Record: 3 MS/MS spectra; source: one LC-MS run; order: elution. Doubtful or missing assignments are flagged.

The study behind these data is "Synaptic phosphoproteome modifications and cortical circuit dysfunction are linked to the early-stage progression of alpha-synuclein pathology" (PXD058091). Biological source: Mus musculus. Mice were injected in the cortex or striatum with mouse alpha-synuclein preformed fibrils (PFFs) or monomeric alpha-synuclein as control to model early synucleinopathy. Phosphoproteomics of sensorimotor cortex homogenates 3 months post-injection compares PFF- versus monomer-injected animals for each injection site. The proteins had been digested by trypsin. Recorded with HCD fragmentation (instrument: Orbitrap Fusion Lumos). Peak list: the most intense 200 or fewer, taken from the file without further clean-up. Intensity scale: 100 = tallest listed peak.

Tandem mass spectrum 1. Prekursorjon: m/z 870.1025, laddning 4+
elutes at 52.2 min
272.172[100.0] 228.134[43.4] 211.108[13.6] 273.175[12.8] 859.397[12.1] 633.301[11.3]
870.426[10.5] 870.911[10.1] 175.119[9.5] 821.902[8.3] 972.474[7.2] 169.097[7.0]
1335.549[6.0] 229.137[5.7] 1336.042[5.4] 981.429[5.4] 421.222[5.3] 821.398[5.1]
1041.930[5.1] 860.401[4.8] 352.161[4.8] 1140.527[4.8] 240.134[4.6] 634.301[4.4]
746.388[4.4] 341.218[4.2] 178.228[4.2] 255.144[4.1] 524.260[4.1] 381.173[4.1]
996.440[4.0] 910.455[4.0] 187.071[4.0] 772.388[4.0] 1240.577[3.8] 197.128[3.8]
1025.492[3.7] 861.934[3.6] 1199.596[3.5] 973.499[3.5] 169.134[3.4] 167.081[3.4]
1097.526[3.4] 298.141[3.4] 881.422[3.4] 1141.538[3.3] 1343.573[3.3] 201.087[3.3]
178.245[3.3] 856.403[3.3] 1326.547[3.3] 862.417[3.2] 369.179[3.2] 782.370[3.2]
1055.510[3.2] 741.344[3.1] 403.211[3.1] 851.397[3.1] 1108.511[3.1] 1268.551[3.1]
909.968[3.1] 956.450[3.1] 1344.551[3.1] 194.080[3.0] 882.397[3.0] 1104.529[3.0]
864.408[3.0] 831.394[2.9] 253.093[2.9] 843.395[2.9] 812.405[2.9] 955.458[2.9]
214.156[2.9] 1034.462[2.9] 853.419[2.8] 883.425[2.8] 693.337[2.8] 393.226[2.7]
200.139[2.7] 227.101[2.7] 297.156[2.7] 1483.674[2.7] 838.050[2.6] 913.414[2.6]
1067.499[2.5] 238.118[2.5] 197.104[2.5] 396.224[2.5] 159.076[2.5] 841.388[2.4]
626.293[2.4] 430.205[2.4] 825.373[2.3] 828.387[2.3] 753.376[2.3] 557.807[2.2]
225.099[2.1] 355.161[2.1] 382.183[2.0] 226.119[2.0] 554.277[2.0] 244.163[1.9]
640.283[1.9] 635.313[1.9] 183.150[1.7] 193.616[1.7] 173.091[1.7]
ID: VQIPVSHPDPEPVS[+79.9663]DNEDDS[+79.9663]YDEEVHDPR picked at isotope +1 - unlikely or VQIPVSHPDPEPVS[+79.9663]DNEDDSY[+79.9663]DEEVHDPR picked at isotope +1 - unlikely or VQIPVSHPDPEPVSDNEDDS[+79.9663]Y[+79.9663]DEEVHDPR picked at isotope +1 - unlikely or VQIPVS[+79.9663]HPDPEPVS[+79.9663]DNEDDSYDEEVHDPR picked at isotope +1 - unlikely
Marked peaks (best match):
169.13 → PV-CO internal
175.12 → y1
197.10 → SH-CO internal
197.13 → PV internal
200.14 → a2
211.11 → b2-NH3
225.10 → SH internal
227.10 → PE internal
228.13 → b2
229.14 → b2 isotope
253.09 → HD internal
255.14 → y2-NH3
272.17 → y2
273.18 → y2 isotope
341.22 → b3
352.16 → VHD internal
421.22 → PVSH internal
524.26 → y4
633.30 → PVSHPD internal
634.30 → PVSHPD internal isotope
973.50 → b9
996.44 → y8
1199.60 → b11

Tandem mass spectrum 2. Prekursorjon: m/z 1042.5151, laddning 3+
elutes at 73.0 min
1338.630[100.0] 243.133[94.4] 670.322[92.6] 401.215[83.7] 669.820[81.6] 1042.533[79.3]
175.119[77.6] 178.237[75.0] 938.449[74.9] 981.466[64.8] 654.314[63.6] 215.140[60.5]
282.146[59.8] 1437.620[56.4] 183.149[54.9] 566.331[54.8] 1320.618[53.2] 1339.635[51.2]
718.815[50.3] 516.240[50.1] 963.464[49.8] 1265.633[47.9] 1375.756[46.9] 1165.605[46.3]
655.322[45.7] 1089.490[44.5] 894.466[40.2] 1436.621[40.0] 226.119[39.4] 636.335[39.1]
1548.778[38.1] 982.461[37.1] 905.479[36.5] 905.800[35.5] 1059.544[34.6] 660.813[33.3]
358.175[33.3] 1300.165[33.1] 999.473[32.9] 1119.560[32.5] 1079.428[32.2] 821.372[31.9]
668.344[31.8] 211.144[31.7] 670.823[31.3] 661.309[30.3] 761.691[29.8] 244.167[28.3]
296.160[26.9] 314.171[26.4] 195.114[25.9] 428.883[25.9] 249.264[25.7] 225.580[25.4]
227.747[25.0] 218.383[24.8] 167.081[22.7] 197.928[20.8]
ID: LEAPPSPSLGSGLGSKPLPPYPTEPSS[+79.9663]PER picked at isotope +1 - possible or LEAPPSPSLGSGLGSKPLPPYPTEPS[+79.9663]SPER picked at isotope +1 - unlikely
Organism: Mus musculus
Marked peaks (best match):
175.12 → y1
215.14 → a2
243.13 → b2
282.15 → PPS internal
296.16 → b3-H2O
314.17 → b3
358.18 → PPY internal
401.22 → y3
654.31 → y6-H3PO4
655.32 → y6-H3PO4 isotope
669.82 → y12-H3PO4++
670.32 → y12-H3PO4++ isotope
670.82 → y12-H3PO4++ 2nd isotope
718.82 → y12++
981.47 → y9-H3PO4
982.46 → y9-H3PO4 isotope
1079.43 → y9
1265.63 → y24++
1338.63 → y12-H3PO4
1339.64 → y12-H3PO4 isotope
1436.62 → y12
1437.62 → y12 isotope
1548.78 → y14-H3PO4

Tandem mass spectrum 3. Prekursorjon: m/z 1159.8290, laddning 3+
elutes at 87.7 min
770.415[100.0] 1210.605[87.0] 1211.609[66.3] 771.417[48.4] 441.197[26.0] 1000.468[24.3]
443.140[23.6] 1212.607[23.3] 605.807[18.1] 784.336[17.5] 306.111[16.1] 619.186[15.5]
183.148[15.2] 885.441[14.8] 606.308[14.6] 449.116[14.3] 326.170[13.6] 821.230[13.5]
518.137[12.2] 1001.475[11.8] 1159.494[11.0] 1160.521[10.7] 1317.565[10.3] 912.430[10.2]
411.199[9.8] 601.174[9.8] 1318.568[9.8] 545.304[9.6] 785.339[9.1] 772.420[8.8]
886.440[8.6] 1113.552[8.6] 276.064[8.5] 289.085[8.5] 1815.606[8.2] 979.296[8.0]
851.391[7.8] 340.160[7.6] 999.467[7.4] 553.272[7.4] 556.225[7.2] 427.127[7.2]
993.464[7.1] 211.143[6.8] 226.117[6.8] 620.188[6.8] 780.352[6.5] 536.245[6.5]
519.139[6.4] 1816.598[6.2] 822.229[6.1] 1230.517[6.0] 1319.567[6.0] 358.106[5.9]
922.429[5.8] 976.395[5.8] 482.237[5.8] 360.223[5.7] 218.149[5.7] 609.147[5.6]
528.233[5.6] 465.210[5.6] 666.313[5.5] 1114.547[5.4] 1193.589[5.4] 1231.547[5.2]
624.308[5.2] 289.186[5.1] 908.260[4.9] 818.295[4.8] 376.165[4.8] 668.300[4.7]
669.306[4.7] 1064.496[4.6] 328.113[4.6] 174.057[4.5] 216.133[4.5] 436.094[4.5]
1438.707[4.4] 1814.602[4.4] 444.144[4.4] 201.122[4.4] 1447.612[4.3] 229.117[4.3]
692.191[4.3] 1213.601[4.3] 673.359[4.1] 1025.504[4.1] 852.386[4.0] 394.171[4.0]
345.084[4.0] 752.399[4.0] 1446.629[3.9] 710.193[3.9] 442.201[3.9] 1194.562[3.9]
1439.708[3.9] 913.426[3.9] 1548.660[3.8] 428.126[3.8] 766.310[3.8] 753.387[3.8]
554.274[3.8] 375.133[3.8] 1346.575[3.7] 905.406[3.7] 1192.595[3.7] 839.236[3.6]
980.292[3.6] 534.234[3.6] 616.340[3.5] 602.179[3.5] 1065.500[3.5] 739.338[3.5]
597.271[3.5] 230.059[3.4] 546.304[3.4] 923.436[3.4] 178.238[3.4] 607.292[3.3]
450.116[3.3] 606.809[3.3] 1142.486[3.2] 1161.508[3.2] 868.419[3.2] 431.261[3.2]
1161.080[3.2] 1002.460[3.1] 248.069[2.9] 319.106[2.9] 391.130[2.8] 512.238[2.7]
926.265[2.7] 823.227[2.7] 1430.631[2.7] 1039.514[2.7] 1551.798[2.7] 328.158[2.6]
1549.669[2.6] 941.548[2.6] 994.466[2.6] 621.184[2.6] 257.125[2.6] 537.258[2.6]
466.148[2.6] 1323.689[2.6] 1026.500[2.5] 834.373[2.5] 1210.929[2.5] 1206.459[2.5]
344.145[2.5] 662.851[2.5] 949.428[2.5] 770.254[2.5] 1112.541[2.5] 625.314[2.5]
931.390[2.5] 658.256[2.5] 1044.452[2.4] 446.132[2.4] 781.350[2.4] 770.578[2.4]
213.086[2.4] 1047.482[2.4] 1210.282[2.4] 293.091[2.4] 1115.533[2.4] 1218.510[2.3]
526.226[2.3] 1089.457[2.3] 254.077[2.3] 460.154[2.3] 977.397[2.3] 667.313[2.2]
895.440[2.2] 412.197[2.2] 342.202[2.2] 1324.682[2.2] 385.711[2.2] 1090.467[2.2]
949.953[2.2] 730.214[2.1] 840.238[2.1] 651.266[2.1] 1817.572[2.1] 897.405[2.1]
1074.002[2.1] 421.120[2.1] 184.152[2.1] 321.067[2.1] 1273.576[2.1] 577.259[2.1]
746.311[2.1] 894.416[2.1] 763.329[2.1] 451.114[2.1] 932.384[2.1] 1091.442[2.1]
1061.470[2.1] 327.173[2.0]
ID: unassigned